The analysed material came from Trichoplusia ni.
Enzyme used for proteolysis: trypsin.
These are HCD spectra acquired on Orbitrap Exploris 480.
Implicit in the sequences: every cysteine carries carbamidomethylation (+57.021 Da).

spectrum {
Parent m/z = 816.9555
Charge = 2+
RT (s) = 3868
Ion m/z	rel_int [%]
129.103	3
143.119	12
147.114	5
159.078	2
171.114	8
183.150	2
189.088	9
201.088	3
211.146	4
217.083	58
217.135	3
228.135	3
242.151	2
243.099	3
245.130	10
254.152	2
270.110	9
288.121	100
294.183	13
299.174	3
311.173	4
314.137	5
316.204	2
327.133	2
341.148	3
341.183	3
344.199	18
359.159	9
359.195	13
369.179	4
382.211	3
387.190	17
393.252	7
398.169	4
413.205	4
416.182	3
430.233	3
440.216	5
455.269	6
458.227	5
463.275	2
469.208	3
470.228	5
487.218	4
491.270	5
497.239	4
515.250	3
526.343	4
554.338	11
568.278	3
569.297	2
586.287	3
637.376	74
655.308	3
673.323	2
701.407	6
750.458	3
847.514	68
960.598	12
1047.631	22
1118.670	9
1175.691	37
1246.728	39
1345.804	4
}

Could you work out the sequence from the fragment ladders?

The neutral mass calculated from the precursor m/z 816.9555 and charge 2+ is 1631.896 Da.

The y ladder begins at 19.018 (water plus a proton) and is read from the C-terminus:
y1 147.114: +128.096 = K
y2 294.183: +147.069 = F
y3 393.252: +99.069 = V
y5 637.376: +244.124 = perhaps F + P, or L/I + M (order unknown)
y6 750.458: +113.082 = L/I
y7 847.514: +97.056 = P
y8 960.598: +113.084 = L/I
y9 1047.631: +87.033 = S
y10 1118.670: +71.039 = A
y11 1175.691: +57.021 = G
y12 1246.728: +71.037 = A
y13 1345.804: +99.076 = V
Last y ion to MH+: 287.10 = an unresolved gap

b series (read from the N-terminus; start 1.007, a proton):
b2 217.083: +216.076 = perhaps D + T, or E + S (order unknown)
b3 288.121: +71.038 = A
b4 387.190: +99.069 = V
b5 458.227: +71.037 = A
b6 515.250: +57.023 = G
b7 586.287: +71.037 = A
b8 673.323: +87.036 = S

These singly charged ions give only part of the sequence: {216.076}AVAGASLPL{244.124}VFK. Mass does not tell L from I, so L stands for either.

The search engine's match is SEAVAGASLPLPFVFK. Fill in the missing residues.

216.076: SE, 216.075 by calculation
244.124: PF, 244.121 by calculation
Peptide mass: 1631.892 Da (calculated).

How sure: 99%
Peaks accounted for:
y1-H2O+: 129.10
int AV-CO: 143.12
y1+: 147.11
int AS: 159.08
int AV: 171.11
int LP-CO: 183.15
a2+: 189.09
int EA: 201.09
int LP: 211.15
b2+: 217.08
int PF-CO: 217.14
int VAG: 228.14
int AVA: 242.15
int PF: 245.13
b3-H2O+: 270.11
b3+: 288.12
y2+: 294.18
int AVAG: 299.17
int PFV: 344.20
a4+: 359.20
b4-H2O+: 369.18
b4+: 387.19
y3+: 393.25
a5+: 430.23
b5-H2O+: 440.22
int PLPF: 455.27
b5+: 458.23
int PFVF: 491.27
b6-H2O+: 497.24
b6+: 515.25
int PLPFV: 554.34
b7-H2O+: 568.28
b7+: 586.29
y5+: 637.38
b8-H2O+: 655.31
b8+: 673.32
int PLPFVF: 701.41
y6+: 750.46
y7+: 847.51
y8+: 960.60
y9+: 1047.63
y10+: 1118.67
y11+: 1175.69
y12+: 1246.73
y13+: 1345.80